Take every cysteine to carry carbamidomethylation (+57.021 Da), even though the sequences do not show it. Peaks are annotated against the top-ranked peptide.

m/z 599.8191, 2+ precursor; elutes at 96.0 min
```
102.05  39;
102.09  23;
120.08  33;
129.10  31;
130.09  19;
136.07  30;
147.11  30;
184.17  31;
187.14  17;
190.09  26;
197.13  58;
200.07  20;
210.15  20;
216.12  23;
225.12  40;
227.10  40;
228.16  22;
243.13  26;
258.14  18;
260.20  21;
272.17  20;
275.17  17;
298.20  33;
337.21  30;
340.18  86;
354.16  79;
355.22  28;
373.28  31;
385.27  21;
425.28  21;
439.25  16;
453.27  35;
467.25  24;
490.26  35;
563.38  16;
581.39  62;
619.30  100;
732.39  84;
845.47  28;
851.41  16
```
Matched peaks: [(147.11, "y1"), (275.17, "y2"), (490.26, "y4"), (619.30, "y5"), (732.39, "y6"), (845.47, "y7"), (225.12, "b2"), (354.16, "b3"), (467.25, "b4"), (129.10, "y1-H2O"), (130.09, "y1-NH3"), (258.14, "y2-NH3"), (197.13, "a2"), (439.25, "a4"), (102.05, "imm(E)")]
Top candidate: (-17.03)-QLELLENTQK - almost certain, 99%
Chemical formula: C52H87N13O19
Monoisotopic mass: 1197.6241 Da
Protein match: Cilia- and flagella-associated protein 157 (CFAP157, Q5JU67)
Position in protein: 265-274
Organism: Homo sapiens
Residues the ladder does not order: Q1-L2, N7-T8

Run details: Sampled organism(s): Homo sapiens. Sample conditions: material: ejaculated spermatozoa. Digestion was done with trypsin. The data were collected using HCD fragmentation.